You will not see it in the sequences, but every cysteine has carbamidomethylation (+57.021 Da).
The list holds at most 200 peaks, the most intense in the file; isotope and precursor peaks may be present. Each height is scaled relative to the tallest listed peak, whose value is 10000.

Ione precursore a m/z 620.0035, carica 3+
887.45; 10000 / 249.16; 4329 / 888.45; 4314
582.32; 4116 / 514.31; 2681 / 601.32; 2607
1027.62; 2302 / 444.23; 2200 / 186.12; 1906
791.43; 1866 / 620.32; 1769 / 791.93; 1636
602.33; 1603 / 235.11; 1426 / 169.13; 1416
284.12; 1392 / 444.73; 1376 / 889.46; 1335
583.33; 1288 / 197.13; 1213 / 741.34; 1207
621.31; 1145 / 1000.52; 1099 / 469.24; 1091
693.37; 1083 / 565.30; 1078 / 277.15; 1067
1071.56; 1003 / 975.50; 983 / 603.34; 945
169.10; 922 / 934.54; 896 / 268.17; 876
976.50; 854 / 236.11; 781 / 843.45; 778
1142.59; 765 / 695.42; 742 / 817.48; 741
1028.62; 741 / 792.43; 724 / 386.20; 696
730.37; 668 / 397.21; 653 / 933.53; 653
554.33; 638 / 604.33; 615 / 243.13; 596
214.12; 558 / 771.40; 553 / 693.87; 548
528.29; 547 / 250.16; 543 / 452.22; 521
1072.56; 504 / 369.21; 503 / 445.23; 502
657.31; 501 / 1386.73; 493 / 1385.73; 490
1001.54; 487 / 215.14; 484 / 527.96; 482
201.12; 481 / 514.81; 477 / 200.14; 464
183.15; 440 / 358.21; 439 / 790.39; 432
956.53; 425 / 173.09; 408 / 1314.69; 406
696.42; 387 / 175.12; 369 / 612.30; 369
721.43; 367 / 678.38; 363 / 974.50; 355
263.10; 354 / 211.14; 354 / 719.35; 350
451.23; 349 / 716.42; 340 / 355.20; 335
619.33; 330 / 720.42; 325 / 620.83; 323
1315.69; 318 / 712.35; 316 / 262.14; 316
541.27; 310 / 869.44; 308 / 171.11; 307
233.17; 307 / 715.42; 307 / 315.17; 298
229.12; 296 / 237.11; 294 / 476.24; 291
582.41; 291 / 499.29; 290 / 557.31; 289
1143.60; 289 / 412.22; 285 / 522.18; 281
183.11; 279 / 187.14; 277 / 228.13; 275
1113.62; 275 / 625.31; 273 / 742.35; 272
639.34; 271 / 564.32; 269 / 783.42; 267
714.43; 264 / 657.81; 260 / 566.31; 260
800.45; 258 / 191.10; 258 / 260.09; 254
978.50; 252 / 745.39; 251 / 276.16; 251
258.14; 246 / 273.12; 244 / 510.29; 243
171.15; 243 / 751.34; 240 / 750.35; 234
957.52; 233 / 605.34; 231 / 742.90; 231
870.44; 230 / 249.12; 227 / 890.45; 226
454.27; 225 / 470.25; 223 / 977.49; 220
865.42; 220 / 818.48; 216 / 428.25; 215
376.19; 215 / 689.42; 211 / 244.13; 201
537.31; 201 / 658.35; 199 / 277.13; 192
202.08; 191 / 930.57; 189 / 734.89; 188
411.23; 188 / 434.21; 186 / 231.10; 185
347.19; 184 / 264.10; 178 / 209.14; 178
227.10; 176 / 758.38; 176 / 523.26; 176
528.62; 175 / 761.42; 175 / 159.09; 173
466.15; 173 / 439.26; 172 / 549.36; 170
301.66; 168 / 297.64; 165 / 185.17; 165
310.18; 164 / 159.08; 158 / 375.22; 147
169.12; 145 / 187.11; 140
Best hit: LYPVASNLIPADKEAEK
Estimated probability: 99%
Molecular formula: C84H136N20O27 | Precursor error: +0.2 ppm | Intensity explained: 47% | Bond coverage: 13 of 16 | From protein: Sulfur oxidation protein SoxB (soxB, O67671) | Position in protein: 354-370 | Protein's organism: Aquifex aeolicus | Residues whose order the peaks leave open: L1-Y2, S6-N7, E16-K17
Fragment ions: 249.16 a2+ | 250.16 a2+ iso1 | 258.14 y2-H2O+ | 268.17 int. PVA | 273.12 int. ASN | 276.16 y2+ | 277.15 b2+ | 284.12 int. PAD | 315.17 int. SNL | 347.19 y3+ | 355.20 int. PVAS | 386.20 int. ASNL | 397.21 int. IPAD | 412.22 int. PADK | 428.25 int. SNLI | 444.23 y8++ | 444.73 y8++ iso1 | 445.23 y8++ iso2 | 469.24 int. PVASN | 476.24 y4+ | 527.96 y15+++ | 528.29 y15+++ iso1 | 528.62 y15+++ iso2 | 557.31 y10++ | 582.32 int. PVASNL | 583.33 int. PVASNL iso1 | 604.33 y5+ | 605.34 y5+ iso1 | 612.30 int. PADKEA | 693.37 y13++ | 693.87 y13++ iso1 | 719.35 y6+ | 742.90 y14++ | 745.39 b7+ | 783.42 b15-NH3++ | 790.39 y7+ | 791.43 y15++ | 791.93 y15++ iso1 | 792.43 y15++ iso2 | 869.44 y8-H2O+ | 870.44 y8-H2O+ iso1 | 887.45 y8+ | 888.45 y8+ iso1 | 889.46 y8+ iso2 | 890.45 y8+ iso3 | 1000.52 y9+ | 1113.62 y10+ | 1314.69 y12+ | 1315.69 y12+ iso1 | 1385.73 y13+ | 1386.73 y13+ iso1
Probable second peptide in the scan: NVPLQNLTTIK/2 at m/z 620.87, with 214.12 b2+ | 689.42 y6+ | 817.48 y7+ | 930.57 y8+ | 1027.62 y9+

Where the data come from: Sample organism: Aquifex aeolicus. Recorded for this sample: strain: VF5; material: cells; medium: SME mineral medium with thiosulfate under H2/CO2; time: late exponential phase; extract: total protein extract (5% SDS), S-Trap digestion. The proteins underwent trypsin digestion. Instrument = Q Exactive; fragmentation = HCD.